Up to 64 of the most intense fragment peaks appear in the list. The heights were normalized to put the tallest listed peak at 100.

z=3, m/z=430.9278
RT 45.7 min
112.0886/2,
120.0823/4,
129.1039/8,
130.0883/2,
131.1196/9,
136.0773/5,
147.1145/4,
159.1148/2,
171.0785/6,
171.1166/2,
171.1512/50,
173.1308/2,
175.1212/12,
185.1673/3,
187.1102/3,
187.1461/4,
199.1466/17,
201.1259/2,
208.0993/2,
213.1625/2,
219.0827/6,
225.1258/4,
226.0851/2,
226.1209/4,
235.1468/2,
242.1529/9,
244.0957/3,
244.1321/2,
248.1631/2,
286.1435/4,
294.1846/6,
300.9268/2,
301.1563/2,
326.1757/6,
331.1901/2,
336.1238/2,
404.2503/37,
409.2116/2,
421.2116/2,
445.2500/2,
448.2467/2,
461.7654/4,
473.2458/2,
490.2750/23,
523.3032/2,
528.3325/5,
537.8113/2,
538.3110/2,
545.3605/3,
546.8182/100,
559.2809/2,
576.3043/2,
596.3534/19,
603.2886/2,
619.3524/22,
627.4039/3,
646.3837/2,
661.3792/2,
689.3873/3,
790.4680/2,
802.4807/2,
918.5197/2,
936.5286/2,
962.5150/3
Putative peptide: VVLGDYVTLRR, 99%
Modified residues: none
Molecular formula: C58H99N17O16
Calculated monoisotopic mass: 1289.7456 Da
Error: +12.4 ppm
Bond coverage: 7 of 10
Neutral mass: 1289.762 Da
Labelled peaks: {"Imm-R-NH3": 112.0886, "Imm-Y": 136.0773, "LG internal": 171.1166, "a2": 171.1512, "VT-CO internal": 173.1308, "y1": 175.1212, "VL-CO internal": 185.1673, "b2": 199.1466, "VT internal": 201.1259, "VL internal": 213.1625, "LGD internal": 286.1435, "GDY internal": 336.1238, "y6^2": 404.2503, "y7^2": 461.7654, "y8^2": 490.2750, "y4-NH3": 528.3325, "y9-H2O^2": 537.8113, "y9-H2O^2 M+1": 538.3110, "y4": 545.3605, "y9^2": 546.8182, "y10^2": 596.3534, "y5-NH3": 627.4039, "y6-NH3": 790.4680, "y8-NH3": 962.5150}

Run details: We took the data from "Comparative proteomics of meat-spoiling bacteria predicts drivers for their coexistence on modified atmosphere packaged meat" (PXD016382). Experimental condition: material: bacterial cells; medium: meat simulation medium; time: exponential growth phase. enzyme=trypsin. The fragmentation method was HCD, and the measurements were made on Q Exactive HF-X.